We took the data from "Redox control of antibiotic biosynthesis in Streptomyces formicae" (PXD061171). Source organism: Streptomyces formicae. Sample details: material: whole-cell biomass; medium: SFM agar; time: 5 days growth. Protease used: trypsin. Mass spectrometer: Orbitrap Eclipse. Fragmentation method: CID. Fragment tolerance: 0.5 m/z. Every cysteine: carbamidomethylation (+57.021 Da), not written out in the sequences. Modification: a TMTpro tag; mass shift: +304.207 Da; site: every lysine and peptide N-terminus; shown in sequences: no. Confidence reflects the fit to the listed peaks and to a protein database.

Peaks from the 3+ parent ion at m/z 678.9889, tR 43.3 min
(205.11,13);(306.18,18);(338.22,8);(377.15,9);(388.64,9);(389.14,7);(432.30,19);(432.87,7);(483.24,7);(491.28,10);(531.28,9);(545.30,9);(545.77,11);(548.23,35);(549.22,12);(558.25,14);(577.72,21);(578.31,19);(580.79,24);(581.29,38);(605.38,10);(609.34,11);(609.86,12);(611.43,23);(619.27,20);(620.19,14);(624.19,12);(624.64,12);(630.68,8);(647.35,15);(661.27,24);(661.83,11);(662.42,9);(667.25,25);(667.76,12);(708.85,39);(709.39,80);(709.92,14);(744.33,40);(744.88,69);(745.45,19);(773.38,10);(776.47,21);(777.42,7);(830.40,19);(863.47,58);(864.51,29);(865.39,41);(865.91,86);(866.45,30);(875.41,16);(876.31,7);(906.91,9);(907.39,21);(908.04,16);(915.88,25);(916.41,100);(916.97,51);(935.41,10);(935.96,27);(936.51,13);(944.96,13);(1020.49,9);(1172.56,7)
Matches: {"AAAEESPEAGQAAGNATGE": 0.90}
Mods: only the fixed ones
Chemical formula: C76[13C]7H132N22[15N]2O35
Calculated monoisotopic mass: 2033.9462 Da
Precursor mass error: -0.7 ppm
Source protein: Phosphoribosylamine--glycine ligase (purD, A0A291QBS9)
Residues: 462-480
Precursor neutral mass: 2033.945 Da
Stretches of unproven order: A1-E4, P7-A9, Q11-A12, G18-E19
Labelled peaks:
mz,ion
205.11,y2
306.18,y3
377.15,y4
491.28,y5
531.28,y6-NH3
548.23,y6
549.22,y6 isotope
580.79,b9++
609.34,b10++
619.27,y7
647.35,b4
708.85,b12++
744.33,b13++
776.47,b5
777.42,b5 isotope
863.47,b6
864.51,b6 isotope
865.91,b16++
875.41,y10
876.31,y10 isotope
906.91,b17-H2O++
916.41,b17++
935.41,b18-H2O++
1172.56,y13